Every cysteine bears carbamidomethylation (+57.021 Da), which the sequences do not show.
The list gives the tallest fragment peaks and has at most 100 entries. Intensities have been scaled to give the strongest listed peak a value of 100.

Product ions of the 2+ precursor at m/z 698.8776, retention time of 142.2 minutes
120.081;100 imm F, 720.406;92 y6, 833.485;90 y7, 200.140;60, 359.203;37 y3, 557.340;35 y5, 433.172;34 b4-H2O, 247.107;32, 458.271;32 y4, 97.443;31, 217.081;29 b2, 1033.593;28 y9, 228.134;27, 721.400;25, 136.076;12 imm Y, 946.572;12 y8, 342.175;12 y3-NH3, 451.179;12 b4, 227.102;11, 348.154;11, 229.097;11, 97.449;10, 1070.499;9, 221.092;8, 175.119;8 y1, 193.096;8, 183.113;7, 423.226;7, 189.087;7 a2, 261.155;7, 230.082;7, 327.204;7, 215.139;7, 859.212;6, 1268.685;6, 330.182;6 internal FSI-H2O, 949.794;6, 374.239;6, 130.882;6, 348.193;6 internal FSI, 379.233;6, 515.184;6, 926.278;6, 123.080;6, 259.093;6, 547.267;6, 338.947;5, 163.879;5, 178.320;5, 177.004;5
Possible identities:
  TDFSILYVVPSR	99%
PTMs: none | Calculated monoisotopic mass: 1395.7398 Da | Error: +0.6 ppm | Backbone bonds with an ion: 9 of 11 | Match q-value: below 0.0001 | Source protein: Tomoregulin-1 (Tmeff1, Q6PFE7) | Neutral mass: 1395.741 Da

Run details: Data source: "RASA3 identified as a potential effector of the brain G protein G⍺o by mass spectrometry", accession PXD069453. Species: Mus musculus. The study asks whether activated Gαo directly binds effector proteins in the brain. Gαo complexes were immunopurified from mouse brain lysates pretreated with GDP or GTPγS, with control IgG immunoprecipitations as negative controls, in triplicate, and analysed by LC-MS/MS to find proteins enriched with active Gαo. Conditions of this sample: material: whole brain lysate immunoprecipitate; treatment: control IgG IP; extract: gel plug in-gel tryptic digest. Protease for the digest: trypsin. Instrument: Q Exactive Plus, HCD.